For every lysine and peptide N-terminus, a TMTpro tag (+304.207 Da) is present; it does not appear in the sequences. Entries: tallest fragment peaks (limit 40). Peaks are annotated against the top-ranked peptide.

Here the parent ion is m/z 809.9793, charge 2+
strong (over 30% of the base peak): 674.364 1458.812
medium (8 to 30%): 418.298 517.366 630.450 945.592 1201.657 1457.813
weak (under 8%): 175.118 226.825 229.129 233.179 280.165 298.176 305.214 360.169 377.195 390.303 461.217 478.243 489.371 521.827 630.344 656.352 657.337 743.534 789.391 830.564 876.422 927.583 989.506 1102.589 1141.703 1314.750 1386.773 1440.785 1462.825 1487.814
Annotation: 175.118 -> y1 | 377.195 -> y3 | 478.243 -> y4 | 674.364 -> y6 | 789.391 -> y7 | 876.422 -> y8 | 989.506 -> y9 | 1102.589 -> y10 | 1201.657 -> y11 | 418.298 -> b1 | 517.366 -> b2 | 630.450 -> b3 | 743.534 -> b4 | 830.564 -> b5 | 945.592 -> b6 | 1141.703 -> b8 | 229.129 -> y2-NH3 | 360.169 -> y3-NH3 | 461.217 -> y4-NH3 | 656.352 -> y6-H2O | 657.337 -> y6-NH3 | 927.583 -> b6-H2O | 390.303 -> a1 | 489.371 -> a2 | 280.165 -> internal-PVT-H2O | 298.176 -> internal-PVT | 305.214 -> intact tag
First choice: LVLLSDPVTMAR
Probability correct: 0.99
Modified residues: only the fixed ones | Elemental formula: C66[13C]7H128N16[15N]2O20S | Monoisotopic mass: 1617.9449 Da | Precursor mass error: -0.5 ppm | Explained intensity: 74% | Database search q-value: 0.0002 | Residues the ladder does not order: P7-V8, M10-A11

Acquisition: Protease used: trypsin. Tandem mass spectra were obtained on Orbitrap Fusion Lumos.